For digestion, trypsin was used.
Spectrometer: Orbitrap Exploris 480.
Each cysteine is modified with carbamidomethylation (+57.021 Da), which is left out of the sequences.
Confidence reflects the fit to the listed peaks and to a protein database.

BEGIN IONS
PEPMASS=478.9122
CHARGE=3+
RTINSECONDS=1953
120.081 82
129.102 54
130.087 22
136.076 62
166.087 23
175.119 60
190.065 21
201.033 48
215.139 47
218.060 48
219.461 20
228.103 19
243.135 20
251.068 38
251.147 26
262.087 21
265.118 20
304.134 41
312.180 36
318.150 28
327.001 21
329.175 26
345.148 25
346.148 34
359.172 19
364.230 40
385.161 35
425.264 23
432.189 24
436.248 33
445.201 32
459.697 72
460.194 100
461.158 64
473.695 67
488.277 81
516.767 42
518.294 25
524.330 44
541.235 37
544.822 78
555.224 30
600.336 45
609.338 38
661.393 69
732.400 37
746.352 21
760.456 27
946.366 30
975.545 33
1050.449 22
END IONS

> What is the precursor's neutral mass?
Subtract 1.00728 from the m/z and multiply the result by 3: 1433.715 Da.

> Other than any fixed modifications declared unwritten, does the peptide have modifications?
No, none.

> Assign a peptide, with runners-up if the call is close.
GCELSQVHVLHR
Posterior probability: 0.99

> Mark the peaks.
y_1	175.119
y_2	312.180
y_3	425.264
y_4	524.330
y_5	661.393
y_6	760.456
y_8	975.545
y_8++	488.277
y_9++	544.822
y_10++	609.338
b_2	218.060
b_4	460.194
y_7-NH3++	436.248
y_10-H2O++	600.336
a_2	190.065
a_4	432.189

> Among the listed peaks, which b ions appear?
b2 and b4.

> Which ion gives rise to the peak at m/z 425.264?
The peak at m/z 425.264 is y_3: the last 3 residues (LHR), charge 1+.

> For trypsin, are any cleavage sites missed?
No.